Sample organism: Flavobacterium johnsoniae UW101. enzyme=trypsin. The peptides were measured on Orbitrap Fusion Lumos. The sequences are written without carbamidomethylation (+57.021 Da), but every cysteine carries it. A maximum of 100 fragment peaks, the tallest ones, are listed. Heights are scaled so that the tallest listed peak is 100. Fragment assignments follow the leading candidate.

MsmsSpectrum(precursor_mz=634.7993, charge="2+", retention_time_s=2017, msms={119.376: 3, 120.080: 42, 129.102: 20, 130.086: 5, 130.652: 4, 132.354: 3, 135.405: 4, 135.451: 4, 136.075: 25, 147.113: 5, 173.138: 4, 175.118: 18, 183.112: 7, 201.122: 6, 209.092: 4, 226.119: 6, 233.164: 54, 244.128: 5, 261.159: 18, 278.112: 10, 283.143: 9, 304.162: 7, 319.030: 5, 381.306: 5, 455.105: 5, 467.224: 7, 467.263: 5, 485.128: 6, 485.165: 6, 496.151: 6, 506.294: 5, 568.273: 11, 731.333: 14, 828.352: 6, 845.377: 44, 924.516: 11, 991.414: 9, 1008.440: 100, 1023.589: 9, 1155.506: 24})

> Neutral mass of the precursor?
The m/z less the proton mass (1.00728), all multiplied by 2, is 1267.584 Da.

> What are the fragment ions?
m/z 175.118: y1+
m/z 304.162: y2+
m/z 467.224: y3+
m/z 568.273: y4+
m/z 731.333: y5+
m/z 845.377: y6+
m/z 1008.440: y7+
m/z 1155.506: y8+
m/z 261.159: b2+
m/z 828.352: y6-NH3+
m/z 991.414: y7-NH3+
m/z 233.164: a2+
m/z 278.112: YN internal
m/z 120.080: F immonium
m/z 136.075: Y immonium

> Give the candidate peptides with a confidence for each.
IFYNYTYER, probability 99%